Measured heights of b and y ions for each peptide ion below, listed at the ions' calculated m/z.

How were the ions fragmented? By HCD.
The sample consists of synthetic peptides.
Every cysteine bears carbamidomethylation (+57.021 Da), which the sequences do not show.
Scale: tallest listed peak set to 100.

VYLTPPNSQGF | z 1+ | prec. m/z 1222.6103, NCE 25
• 746.35 → 100 y7+
• 847.39 → 10 y8+
• 1000.51 → 3 b9+
• 649.29 → 2 y6+
• 872.45 → 2 b8+
• 960.48 → 2 y9+
• 785.42 → 1 b7+

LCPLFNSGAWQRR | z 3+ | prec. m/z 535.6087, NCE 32
• 666.35 → 100 y11++
• 561.28 → 13 y9++
• 274.12 → 9 b2+
• 617.83 → 9 y10++
• 746.37 → 4 y12++
• 175.12 → 3 y1+
• 487.75 → 2 y8++

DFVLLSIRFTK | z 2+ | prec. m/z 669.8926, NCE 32
• 263.10 → 100 b2+
• 977.61 → 86 y8+
• 864.53 → 76 y7+
• 751.45 → 74 y6+
• 362.17 → 73 b3+
• 475.26 → 20 b4+
• 1076.68 → 17 y9+
• 538.84 → 16 y9++
• 489.31 → 15 y8++
• 664.41 → 15 y5+
• 147.11 → 11 y1+
• 612.38 → 9 y10++
• 432.77 → 5 y7++
• 1091.62 → 5 b9+

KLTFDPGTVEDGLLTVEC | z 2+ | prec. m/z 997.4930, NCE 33
• 179.05 → 100 y1+
• 605.33 → 67 b5+
• 308.09 → 65 y2+
• 630.81 → 28 b12++
• 959.52 → 19 b9+
• 1260.61 → 19 b12+
• 407.16 → 18 y3+
• 1373.69 → 16 b13+
• 687.35 → 14 b13++
• 490.30 → 12 b4+
• 508.21 → 12 y4+
• 860.45 → 12 b8+
• 794.42 → 11 b15++
• 242.19 → 9 b2+
• 343.23 → 7 b3+
• 602.30 → 7 b11++
• 1088.56 → 7 b10+
• 1203.59 → 7 b11+
• 621.29 → 5 y5+
• 743.89 → 5 b14++
• 759.40 → 5 b7+
• 544.78 → 4 b10++
• 1486.78 → 4 b14+

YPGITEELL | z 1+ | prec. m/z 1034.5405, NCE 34
• 318.14 → 100 b3+
• 790.36 → 39 b7+
• 261.12 → 27 b2+
• 431.23 → 26 b4+
• 871.48 → 18 y8+
• 661.32 → 16 b6+
• 532.28 → 13 b5+
• 903.45 → 10 b8+
• 245.19 → 6 y2+
• 132.10 → 4 y1+
• 374.23 → 2 y3+
• 604.32 → 2 y5+

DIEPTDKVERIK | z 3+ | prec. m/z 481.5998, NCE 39
• 644.41 → 100 y5+
• 543.32 → 89 y9++
• 545.34 → 68 y4+
• 147.11 → 58 y1+
• 229.12 → 53 b2+
• 772.50 → 53 y6+
• 494.79 → 42 y8++
• 988.58 → 42 y8+
• 887.53 → 37 y7+
• 386.76 → 32 y6++
• 416.30 → 32 y3+
• 444.27 → 16 y7++
• 260.20 → 11 y2+
• 607.84 → 11 y10++

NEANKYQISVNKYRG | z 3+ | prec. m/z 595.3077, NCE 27
• 770.92 → 100 y13++
• 637.34 → 40 y5+
• 735.40 → 40 y12++
• 823.44 → 40 y7+
• 244.09 → 33 b2+
• 614.33 → 27 y10++
• 736.41 → 20 y6+
• 315.13 → 13 b3+
• 395.20 → 13 y3+
• 412.22 → 13 y7++
• 678.38 → 13 y11++
• 835.44 → 13 y14++
• 848.39 → 13 b7+
• 936.53 → 13 y8+
• 424.70 → 7 b7++
• 523.30 → 7 y4+
• 1227.65 → 7 y10+

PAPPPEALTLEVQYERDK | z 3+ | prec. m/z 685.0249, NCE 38
• 710.35 → 100 y5+
• 838.41 → 93 y6+
• 894.46 → 88 y15++
• 169.10 → 75 b2+
• 937.47 → 72 y7+
• 1066.52 → 52 y8+
• 845.94 → 48 y14++
• 1280.65 → 42 y10+
• 1179.60 → 35 y9+
• 147.11 → 33 y1+
• 547.28 → 27 y4+
• 418.24 → 24 y3+
• 660.34 → 22 b7+
• 469.24 → 20 y7++
• 732.89 → 12 y12++
• 773.42 → 11 b8+
• 1393.73 → 11 y11+
• 640.83 → 10 y10++
• 942.99 → 10 y16++
• 797.41 → 9 y13++
• 1464.77 → 9 y12+
• 355.68 → 5 y5++
• 419.71 → 5 y6++
• 590.30 → 5 y9++
• 874.47 → 5 b9+
• 1690.86 → 5 y14+
• 363.20 → 4 b4+
• 1593.81 → 4 y13+
• 266.15 → 3 b3+
• 533.76 → 3 y8++

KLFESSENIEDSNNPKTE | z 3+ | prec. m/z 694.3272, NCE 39
• 474.26 → 100 y4+
• 935.45 → 65 b8+
• 148.06 → 48 y1+
• 821.40 → 42 b7+
• 249.11 → 33 y2+
• 377.20 → 31 y3+
• 518.30 → 25 b4+
• 904.40 → 21 y8+
• 389.25 → 19 b3+
• 789.37 → 19 y7+
• 242.19 → 15 b2+
• 588.30 → 15 y5+
• 692.36 → 15 b6+
• 605.33 → 10 b5+
• 1033.44 → 10 y9+
• 1048.53 → 10 b9+
• 702.34 → 8 y6+
• 452.70 → 6 y8++

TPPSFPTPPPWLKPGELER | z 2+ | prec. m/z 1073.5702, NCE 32
• 1418.78 → 100 y12+
• 1616.88 → 95 y14+
• 709.89 → 89 y12++
• 700.36 → 64 y6+
• 1023.05 → 54 y18++
• 199.11 → 49 b2+
• 530.26 → 48 b5+
• 1321.73 → 34 y11+
• 661.37 → 29 y11++
• 1948.03 → 20 y17+
• 383.19 → 19 b4+
• 1224.67 → 19 y10+
• 808.94 → 18 y14++
• 828.46 → 18 y7+
• 175.12 → 17 y1+
• 728.36 → 15 b7+
• 1519.83 → 15 y13+
• 296.16 → 14 b3+
• 974.52 → 14 y17++
• 627.31 → 12 b6+
• 612.84 → 10 y10++
• 882.48 → 10 y15++
• 941.54 → 10 y8+
• 1763.95 → 8 y15+
• 417.25 → 7 y3+
• 304.16 → 6 y2+
• 1850.98 → 6 y16+
• 1446.78 → 4 b13+
• 1600.85 → 4 b15+
• 1127.62 → 3 y9+
• 603.31 → 2 y5+
• 825.41 → 2 b8+

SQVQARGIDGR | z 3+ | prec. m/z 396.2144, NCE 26
• 486.27 → 100 y9++
• 436.74 → 26 y8++
• 216.10 → 19 b2+
• 232.14 → 10 y2+
• 372.71 → 8 y7++
• 550.30 → 5 y10++
• 337.19 → 2 y6++
• 315.17 → 1 b3+
• 347.17 → 1 y3+
• 517.27 → 1 y5+

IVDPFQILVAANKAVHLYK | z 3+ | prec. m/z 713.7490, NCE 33
• 906.53 → 100 y16++
• 213.16 → 85 b2+
• 964.04 → 84 y17++
• 1114.64 → 74 y10+
• 1213.71 → 57 y11+
• 328.19 → 45 b3+
• 1326.79 → 44 y12+
• 560.32 → 41 y4+
• 858.52 → 36 y7+
• 720.44 → 34 y13++
• 784.47 → 34 y14++
• 1043.60 → 31 y9+
• 310.18 → 30 y2+
• 858.00 → 28 y15++
• 813.45 → 26 b7+
• 972.56 → 26 y8+
• 730.42 → 24 y6+
• 423.26 → 22 y3+
• 663.90 → 22 y12++
• 1439.87 → 21 y13+
• 659.39 → 19 y5+
• 147.11 → 17 y1+
• 1013.58 → 15 y18++
• 700.37 → 11 b6+
• 858.99 → 11 b16++
• 607.36 → 10 y11++
• 557.82 → 8 y10++
• 486.78 → 2 y8++

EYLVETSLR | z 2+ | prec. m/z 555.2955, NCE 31
• 605.33 → 100 y5+
• 704.39 → 77 y6+
• 817.48 → 51 y7+
• 476.28 → 37 y4+
• 293.11 → 29 b2+
• 175.12 → 22 y1+
• 375.24 → 8 y3+
• 406.20 → 6 b3+
• 288.20 → 3 y2+

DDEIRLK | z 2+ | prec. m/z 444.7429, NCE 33
• 529.38 → 100 y4+
• 658.42 → 91 y5+
• 231.06 → 56 b2+
• 416.30 → 50 y3+
• 387.23 → 35 y6++
• 147.11 → 30 y1+
• 629.29 → 28 b5+
• 360.10 → 20 b3+
• 773.45 → 19 y6+
• 329.72 → 17 y5++
• 260.20 → 15 y2+
• 742.37 → 7 b6+
• 265.19 → 5 y4++
• 315.15 → 2 b5++